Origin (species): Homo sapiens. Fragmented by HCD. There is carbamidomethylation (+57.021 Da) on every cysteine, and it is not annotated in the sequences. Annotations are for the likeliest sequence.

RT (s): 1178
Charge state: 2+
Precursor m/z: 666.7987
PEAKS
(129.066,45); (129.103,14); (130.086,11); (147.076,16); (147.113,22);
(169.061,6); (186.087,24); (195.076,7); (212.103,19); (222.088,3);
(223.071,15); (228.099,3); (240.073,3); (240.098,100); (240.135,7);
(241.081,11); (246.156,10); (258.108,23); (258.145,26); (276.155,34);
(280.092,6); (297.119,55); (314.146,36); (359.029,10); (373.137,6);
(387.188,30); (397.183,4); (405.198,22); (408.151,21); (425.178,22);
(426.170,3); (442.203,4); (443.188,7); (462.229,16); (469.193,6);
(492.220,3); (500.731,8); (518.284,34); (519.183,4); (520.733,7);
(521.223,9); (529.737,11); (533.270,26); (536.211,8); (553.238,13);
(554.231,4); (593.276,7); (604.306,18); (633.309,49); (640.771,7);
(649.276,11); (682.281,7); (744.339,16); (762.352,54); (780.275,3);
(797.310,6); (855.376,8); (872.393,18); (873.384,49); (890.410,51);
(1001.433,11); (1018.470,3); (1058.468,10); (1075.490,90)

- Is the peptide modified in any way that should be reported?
  None to report.

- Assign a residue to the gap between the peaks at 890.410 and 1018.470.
  The difference is 128.060, which corresponds to glutamine (Q), residue mass 128.059.

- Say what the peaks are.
  - 147.113: y1+
- 276.155: y2+
- 405.198: y3+
- 518.284: y4+
- 633.309: y5+
- 762.352: y6+
- 890.410: y7+
- 1018.470: y8+
- 1075.490: y9+
- 258.108: b2+
- 443.188: b4+
- 129.103: y1-H2O+
- 130.086: y1-NH3+
- 258.145: y2-H2O+
- 387.188: y3-H2O+
- 744.339: y6-H2O+
- 872.393: y7-H2O+
- 873.384: y7-NH3+
- 1001.433: y8-NH3+
- 500.731: y8-H2O++
- 1058.468: y9-NH3+
- 529.737: y9-NH3++
- 593.276: y10-H2O++
- 240.098: b2-H2O+
- 241.081: b2-NH3+
- 297.119: b3-H2O+
- 425.178: b4-H2O+
- 553.238: b5-H2O+
- 682.281: b6-H2O+
- 797.310: b7-H2O+
- 186.087: QG internal
- 314.146: QGQ internal
- 373.137: QED internal
- 442.203: QGQQ internal

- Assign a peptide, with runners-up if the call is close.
  #1 EQGQQEDLEEK (prob. 0.99)